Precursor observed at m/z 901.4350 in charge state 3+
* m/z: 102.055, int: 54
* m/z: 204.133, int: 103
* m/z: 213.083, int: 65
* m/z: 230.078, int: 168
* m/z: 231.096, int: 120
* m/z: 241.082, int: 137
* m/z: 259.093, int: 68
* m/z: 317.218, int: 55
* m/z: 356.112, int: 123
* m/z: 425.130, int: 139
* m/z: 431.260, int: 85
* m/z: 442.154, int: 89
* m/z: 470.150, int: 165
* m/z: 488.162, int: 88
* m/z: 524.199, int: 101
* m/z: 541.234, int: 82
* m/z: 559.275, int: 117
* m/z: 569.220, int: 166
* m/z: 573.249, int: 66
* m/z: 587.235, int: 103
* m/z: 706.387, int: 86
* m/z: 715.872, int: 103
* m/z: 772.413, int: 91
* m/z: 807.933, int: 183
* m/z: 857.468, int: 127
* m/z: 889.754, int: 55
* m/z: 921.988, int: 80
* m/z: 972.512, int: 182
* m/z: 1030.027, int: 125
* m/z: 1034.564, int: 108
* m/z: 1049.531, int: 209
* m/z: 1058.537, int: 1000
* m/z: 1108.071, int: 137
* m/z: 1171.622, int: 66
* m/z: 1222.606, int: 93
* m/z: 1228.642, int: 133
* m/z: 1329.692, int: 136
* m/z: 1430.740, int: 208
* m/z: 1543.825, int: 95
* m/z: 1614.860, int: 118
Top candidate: EEDNVGDTEVALTTGHSQLFQNLGK (0.99)
Calculated mass: 2701.2831 Da
Precursor error: +0.0 ppm
Matched intensity: 87%
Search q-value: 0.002
Measured neutral mass: 2701.283 Da
Residues the ladder does not order: D3-N4, S17-L19, F20-Q21, G24-K25
Assigned peaks: a1 = 102.055, y2 = 204.133, int. DN = 230.078, a2 = 231.096, b2-H2O = 241.082, b2 = 259.093, y3 = 317.218, b3-H2O = 356.112, y4 = 431.260, b4-H2O = 470.150, b4 = 488.162, b5-H2O = 569.220, b5 = 587.235, y6 = 706.387, y13^2 = 715.872, y14^2 = 772.413, y15^2 = 807.933, y16^2 = 857.468, y17^2 = 921.988, y18^2 = 972.512, y19^2 = 1030.027, y9 = 1034.564, y20-H2O^2 = 1049.531, y20^2 = 1058.537, y21^2 = 1108.071, y10 = 1171.622, y23^2 = 1222.606, y11 = 1228.642, y12 = 1329.692, y13 = 1430.740, y14 = 1543.825, y15 = 1614.860

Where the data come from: The sample material stems from Arabidopsis thaliana. The study uses GFP-trap immunoprecipitation followed by mass spectrometry to define the subunit composition of Arabidopsis SWI/SNF complexes built around the BRM ATPase. Baits include BRM-GFP, BRD1-GFP, BDH2-GFP and SWP73B-YFP, and BRM-GFP pull-downs are repeated in brd double and triple mutant backgrounds, with and without proteasome inhibition by MG132. The sample: strain: Col-0; extract: GFP-Trap immunoprecipitate, on-bead tryptic digest. Enzymatic digestion was performed using trypsin. Acquisition instrument: Orbitrap Exploris 480.